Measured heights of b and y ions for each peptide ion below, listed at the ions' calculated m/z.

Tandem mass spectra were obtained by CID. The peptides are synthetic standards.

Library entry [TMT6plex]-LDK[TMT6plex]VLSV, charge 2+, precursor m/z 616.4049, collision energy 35
mz=343.254 int=6 "b1"
mz=458.281 int=100 "b2"
mz=514.349 int=94 "b5(2+)"
mz=557.865 int=49 "b6(2+)"
mz=774.529 int=41 "y5"
mz=815.539 int=2 "b3"
mz=889.556 int=15 "y6"
mz=914.608 int=3 "b4"
mz=1027.692 int=2 "b5"

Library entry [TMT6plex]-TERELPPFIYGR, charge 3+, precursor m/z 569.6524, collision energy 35
mz=175.119 int=6 "y1"
mz=198.106 int=1 "y3(2+)"
mz=232.140 int=2 "y2"
mz=308.684 int=44 "b3(2+)"
mz=331.218 int=4 "b1"
mz=373.206 int=88 "b4(2+)"
mz=376.708 int=14 "y6(2+)"
mz=395.204 int=11 "y3"
mz=425.235 int=100 "y7(2+)"
mz=429.748 int=62 "b5(2+)"
mz=460.260 int=28 "b2"
mz=478.274 int=28 "b6(2+)"
mz=508.288 int=14 "y4"
mz=526.801 int=17 "b7(2+)"
mz=546.298 int=1 "y9(2+)"
mz=600.335 int=80 "b8(2+)"
mz=616.362 int=3 "b3"
mz=624.348 int=51 "y10(2+)"
mz=655.356 int=17 "y5"
mz=656.877 int=58 "b9(2+)"
mz=688.870 int=5 "y11(2+)"
mz=738.408 int=36 "b10(2+)"
mz=745.404 int=4 "b4"
mz=752.409 int=59 "y6"
mz=766.919 int=35 "b11(2+)"
mz=849.462 int=81 "y7"
mz=858.488 int=11 "b5"
mz=962.546 int=21 "y8"
mz=1091.588 int=11 "y9"
mz=1199.662 int=4 "b8"
mz=1312.746 int=3 "b9"

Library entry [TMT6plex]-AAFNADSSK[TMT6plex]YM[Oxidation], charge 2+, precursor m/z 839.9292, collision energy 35
mz=301.207 int=7 "b1"
mz=372.244 int=15 "b2"
mz=519.313 int=12 "b3"
mz=523.755 int=3 "y7(2+)"
mz=633.356 int=15 "b4"
mz=675.875 int=62 "b9(2+)"
mz=686.374 int=4 "y3"
mz=689.829 int=1 "y10(2+)"
mz=704.393 int=12 "b5"
mz=757.406 int=100 "b10(2+)"
mz=773.406 int=4 "y4"
mz=819.420 int=88 "b6"
mz=860.439 int=38 "y5"
mz=906.452 int=4 "b7"
mz=975.465 int=10 "y6"
mz=993.484 int=6 "b8"
mz=1046.503 int=7 "y7"
mz=1160.546 int=10 "y8"
mz=1307.614 int=8 "y9"
mz=1378.651 int=6 "y10"

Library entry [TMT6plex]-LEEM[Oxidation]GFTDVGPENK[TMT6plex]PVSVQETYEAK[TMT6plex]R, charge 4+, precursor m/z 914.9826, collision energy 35
mz=472.297 int=13 "b2"
mz=498.787 int=13 "y6(2+)"
mz=601.339 int=13 "b3"
mz=818.449 int=27 "y12(2+)"
mz=895.520 int=7 "y5"
mz=951.511 int=7 "y21(3+)"
mz=997.078 int=7 "y13(2+)"
mz=1011.516 int=13 "b14(2+)"
mz=1054.099 int=7 "y14(2+)"
mz=1105.559 int=33 "y25(3+)"
mz=1161.604 int=7 "b25(3+)"
mz=1167.147 int=73 "y16(2+)"
mz=1168.539 int=100 "b8"
mz=1195.658 int=13 "y17(2+)"
mz=1267.608 int=7 "b9"
mz=1331.178 int=7 "b20(2+)"